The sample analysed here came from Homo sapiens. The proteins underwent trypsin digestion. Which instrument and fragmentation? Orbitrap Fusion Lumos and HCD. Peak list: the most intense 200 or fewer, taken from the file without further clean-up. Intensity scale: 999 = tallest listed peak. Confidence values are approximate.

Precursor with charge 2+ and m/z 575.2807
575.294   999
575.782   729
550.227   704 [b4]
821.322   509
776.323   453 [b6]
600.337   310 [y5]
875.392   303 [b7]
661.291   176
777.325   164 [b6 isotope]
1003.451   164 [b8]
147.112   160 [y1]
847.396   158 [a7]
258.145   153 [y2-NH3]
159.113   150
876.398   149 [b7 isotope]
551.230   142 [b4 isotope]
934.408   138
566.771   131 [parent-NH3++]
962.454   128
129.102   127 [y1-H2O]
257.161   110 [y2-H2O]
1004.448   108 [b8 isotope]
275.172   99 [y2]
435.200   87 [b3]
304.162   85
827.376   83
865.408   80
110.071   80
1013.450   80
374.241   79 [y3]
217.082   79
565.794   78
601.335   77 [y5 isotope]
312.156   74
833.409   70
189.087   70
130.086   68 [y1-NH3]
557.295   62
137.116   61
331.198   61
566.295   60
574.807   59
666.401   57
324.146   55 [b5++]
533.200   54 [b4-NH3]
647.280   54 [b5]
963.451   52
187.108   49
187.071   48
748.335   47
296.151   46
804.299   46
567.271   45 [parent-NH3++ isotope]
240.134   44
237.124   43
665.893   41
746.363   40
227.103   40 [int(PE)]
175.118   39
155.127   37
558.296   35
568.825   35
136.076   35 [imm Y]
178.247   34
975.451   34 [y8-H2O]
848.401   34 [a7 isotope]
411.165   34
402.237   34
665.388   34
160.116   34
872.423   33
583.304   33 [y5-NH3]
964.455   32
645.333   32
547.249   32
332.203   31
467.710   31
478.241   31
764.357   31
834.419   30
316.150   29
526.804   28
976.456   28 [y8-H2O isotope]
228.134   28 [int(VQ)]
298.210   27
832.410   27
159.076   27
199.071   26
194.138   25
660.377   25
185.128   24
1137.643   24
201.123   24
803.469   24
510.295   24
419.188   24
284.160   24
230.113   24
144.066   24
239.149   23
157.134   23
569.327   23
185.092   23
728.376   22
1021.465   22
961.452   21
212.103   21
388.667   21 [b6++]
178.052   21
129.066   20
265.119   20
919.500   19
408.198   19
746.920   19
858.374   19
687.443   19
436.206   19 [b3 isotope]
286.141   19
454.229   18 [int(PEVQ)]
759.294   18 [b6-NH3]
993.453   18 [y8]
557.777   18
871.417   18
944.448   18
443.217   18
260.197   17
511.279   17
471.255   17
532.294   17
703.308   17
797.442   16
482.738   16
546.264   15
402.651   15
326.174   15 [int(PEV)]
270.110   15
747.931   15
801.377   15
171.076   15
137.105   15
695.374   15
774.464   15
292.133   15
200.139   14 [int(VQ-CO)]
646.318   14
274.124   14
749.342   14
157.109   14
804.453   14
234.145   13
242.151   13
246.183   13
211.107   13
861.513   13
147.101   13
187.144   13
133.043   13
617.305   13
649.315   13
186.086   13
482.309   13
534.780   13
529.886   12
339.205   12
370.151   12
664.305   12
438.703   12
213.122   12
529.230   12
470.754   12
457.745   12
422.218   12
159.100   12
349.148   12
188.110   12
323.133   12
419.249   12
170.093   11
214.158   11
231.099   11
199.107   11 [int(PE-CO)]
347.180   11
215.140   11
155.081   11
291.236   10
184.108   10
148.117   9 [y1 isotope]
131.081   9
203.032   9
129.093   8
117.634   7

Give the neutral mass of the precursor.
The value is 1148.547 Da, the product of (m/z − 1.00728) and 2.

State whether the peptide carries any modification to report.
Nope.

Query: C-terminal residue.
Lysine (K)

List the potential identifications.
{"RYDDPEVQK": "confident"}

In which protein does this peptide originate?
Stress-70 protein, mitochondrial (HSPA9, P38646), residues 127 to 135.

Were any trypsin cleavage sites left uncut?
Cleavage was missed after R1, for a total of 1.